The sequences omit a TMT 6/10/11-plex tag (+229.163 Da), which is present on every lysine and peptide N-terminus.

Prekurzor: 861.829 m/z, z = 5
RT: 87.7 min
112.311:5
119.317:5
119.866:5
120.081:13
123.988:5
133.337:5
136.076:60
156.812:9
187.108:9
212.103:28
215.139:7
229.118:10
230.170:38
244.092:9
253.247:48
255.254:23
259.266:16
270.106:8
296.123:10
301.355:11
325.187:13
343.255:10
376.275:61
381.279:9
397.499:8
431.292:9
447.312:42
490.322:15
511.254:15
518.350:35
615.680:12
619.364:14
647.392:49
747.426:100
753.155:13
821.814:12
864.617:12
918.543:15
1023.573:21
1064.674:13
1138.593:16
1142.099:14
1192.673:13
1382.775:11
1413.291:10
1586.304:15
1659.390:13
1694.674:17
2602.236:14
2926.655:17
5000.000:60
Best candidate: LFEQIYDQTDGGDGYVSVEVSPNLADDTEGTIEAAK
Estimated confidence: good
Modified residues: only the fixed ones
Explained intensity: 58%
Cleavages seen: 11 of 35
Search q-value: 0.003
Protein's organism: Pisum sativum
Observed mass: 4304.109 Da
Ions assigned:
  376.28 y1
  447.31 y2
  518.35 y3
  647.39 y4
  918.54 y7
  343.26 b1
  490.32 b2
  619.36 b3
  747.43 b4
  1023.57 b6
  1138.59 b7
  187.11 int VS
  212.10 int PN
  215.14 int TI
  229.12 int VE
  244.09 int DQ
  325.19 int PNL
  511.25 int PNLAD
  120.08 Imm-F
  136.08 Imm-Y
  230.17 intact tag

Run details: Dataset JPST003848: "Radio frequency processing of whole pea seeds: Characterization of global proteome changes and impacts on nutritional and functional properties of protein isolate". The sample originates from Lathyrus oleraceus subsp. oleraceus. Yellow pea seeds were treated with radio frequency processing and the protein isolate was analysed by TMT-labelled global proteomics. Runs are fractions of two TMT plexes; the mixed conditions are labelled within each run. Digest: trypsin. The spectra were recorded on Q Exactive.